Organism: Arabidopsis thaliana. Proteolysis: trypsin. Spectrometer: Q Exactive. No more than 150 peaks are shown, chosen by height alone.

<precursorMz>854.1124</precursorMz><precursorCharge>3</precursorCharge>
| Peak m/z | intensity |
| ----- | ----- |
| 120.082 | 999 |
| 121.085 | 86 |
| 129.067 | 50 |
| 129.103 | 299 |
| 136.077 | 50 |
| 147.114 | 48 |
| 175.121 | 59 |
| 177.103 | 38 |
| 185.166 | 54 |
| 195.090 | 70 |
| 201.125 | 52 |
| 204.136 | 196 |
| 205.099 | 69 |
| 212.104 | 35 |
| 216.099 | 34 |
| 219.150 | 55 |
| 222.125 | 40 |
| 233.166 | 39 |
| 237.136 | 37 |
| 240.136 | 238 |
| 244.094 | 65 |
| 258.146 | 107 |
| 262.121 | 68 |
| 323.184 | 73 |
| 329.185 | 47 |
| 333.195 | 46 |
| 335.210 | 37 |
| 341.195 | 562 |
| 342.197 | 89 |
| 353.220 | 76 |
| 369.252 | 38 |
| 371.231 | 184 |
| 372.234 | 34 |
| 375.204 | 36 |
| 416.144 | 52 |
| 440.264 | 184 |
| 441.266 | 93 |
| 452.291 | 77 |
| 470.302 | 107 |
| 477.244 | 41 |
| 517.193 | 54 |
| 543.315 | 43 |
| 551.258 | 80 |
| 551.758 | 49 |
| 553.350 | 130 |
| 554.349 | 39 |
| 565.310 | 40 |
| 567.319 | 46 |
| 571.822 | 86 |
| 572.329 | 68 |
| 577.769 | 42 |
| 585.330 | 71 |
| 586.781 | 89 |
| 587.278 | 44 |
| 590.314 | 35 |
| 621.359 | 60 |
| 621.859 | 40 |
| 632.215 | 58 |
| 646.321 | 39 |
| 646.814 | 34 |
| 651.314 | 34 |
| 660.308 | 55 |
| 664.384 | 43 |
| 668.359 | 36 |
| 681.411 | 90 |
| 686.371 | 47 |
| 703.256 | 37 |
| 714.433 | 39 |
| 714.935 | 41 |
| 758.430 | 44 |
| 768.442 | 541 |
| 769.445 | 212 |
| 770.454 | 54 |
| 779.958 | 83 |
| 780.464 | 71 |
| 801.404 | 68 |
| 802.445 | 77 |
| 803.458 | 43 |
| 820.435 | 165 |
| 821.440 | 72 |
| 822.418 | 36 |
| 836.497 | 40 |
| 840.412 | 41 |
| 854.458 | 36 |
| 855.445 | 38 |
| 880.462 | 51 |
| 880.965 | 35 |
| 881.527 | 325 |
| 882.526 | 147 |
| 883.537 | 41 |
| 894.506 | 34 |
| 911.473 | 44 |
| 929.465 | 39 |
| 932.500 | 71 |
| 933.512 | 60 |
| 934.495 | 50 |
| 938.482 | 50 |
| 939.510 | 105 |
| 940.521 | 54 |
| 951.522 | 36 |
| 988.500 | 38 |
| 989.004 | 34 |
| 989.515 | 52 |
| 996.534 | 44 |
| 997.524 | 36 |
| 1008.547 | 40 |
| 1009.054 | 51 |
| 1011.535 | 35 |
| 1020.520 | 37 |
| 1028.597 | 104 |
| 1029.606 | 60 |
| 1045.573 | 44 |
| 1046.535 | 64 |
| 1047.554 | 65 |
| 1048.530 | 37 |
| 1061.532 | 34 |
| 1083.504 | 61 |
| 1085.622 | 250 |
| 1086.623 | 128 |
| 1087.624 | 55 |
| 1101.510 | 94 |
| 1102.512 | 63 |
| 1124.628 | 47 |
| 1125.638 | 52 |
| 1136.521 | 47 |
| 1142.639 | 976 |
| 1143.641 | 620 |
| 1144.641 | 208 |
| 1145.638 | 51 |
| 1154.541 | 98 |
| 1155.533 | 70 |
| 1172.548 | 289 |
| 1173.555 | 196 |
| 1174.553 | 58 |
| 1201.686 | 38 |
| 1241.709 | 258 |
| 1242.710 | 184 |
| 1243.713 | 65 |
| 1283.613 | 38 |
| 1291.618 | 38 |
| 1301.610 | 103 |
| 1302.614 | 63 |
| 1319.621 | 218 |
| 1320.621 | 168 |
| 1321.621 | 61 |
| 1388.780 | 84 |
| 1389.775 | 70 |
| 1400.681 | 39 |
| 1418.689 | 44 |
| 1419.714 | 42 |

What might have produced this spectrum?
EKLVDTN[Deamidated]GAGDAFVGGFLSQLVHGK
Assignment confidence: almost certain

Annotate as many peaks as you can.
- imm F, 120.08
- imm F isotope, 121.09
- internal-GA, 129.07
- y1-18, 129.10
- y1, 147.11
- internal-GF-28, 177.10
- internal-HG, 195.09
- internal-LS, 201.13
- y2, 204.14
- internal-GF, 205.10
- internal-SQ, 216.10
- internal-VH, 237.14
- b2-18, 240.14
- internal-N[Deamidated]GA, 244.09
- b2, 258.15
- internal-GGF, 262.12
- y3-18, 323.18
- internal-LSQ, 329.19
- y3, 341.20
- y3 isotope, 342.20
- b3-18, 353.22
- b3, 371.23
- b3 isotope, 372.23
- internal-AFVG, 375.20
- y4, 440.26
- y4 isotope, 441.27
- b4-18, 452.29
- b4, 470.30
- y10^2+, 543.32
- b11^2+, 551.26
- b11^2+ isotope, 551.76
- y5, 553.35
- y5 isotope, 554.35
- b5-18, 567.32
- y11^2+, 571.82
- y11^2+ isotope, 572.33
- b12-18^2+, 577.77
- b5, 585.33
- b12^2+, 586.78
- b12^2+ isotope, 587.28
- y12^2+, 621.36
- y12^2+ isotope, 621.86
- b13-18^2+, 651.31
- b13^2+, 660.31
- y6-17, 664.38
- b6-18, 668.36
- y6, 681.41
- b6, 686.37
- y7, 768.44
- y7 isotope, 769.45
- y7 2nd isotope, 770.45
- b7, 801.40
- b17^2+, 840.41
- y18^2+, 880.46
- y18^2+ isotope, 880.97
- y8, 881.53
- y8 isotope, 882.53
- y8 2nd isotope, 883.54
- b9, 929.47
- y20^2+, 988.50
- y20^2+ isotope, 989.00
- y9, 1028.60
- y9 isotope, 1029.61
- b11-18, 1083.50
- y10, 1085.62
- y10 isotope, 1086.62
- y10 2nd isotope, 1087.62
- b11, 1101.51
- b11 isotope, 1102.51
- y11-18, 1124.63
- y11-18 isotope, 1125.64
- y11, 1142.64
- y11 isotope, 1143.64
- y11 2nd isotope, 1144.64
- y11 3rd isotope, 1145.64
- b12-18, 1154.54
- b12, 1172.55
- b12 isotope, 1173.56
- b12 2nd isotope, 1174.55
- y12, 1241.71
- y12 isotope, 1242.71
- y12 2nd isotope, 1243.71
- a13, 1291.62
- b13-18, 1301.61
- b13-18 isotope, 1302.61
- b13, 1319.62
- b13 isotope, 1320.62
- b13 2nd isotope, 1321.62
- y13, 1388.78
- y13 isotope, 1389.78
- b14-18, 1400.68
- b14, 1418.69

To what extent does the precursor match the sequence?
We calculate m/z 854.1062, so the error is +7.2 ppm.

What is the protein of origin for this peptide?
Adenosine kinase 1 (ADK1, Q9SF85), residues 289 to 313 (shared; other genes: 2).

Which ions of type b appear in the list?
b2, b3, b4, b5, b6, b7, b9, b11, b12, b13, b14 and b17.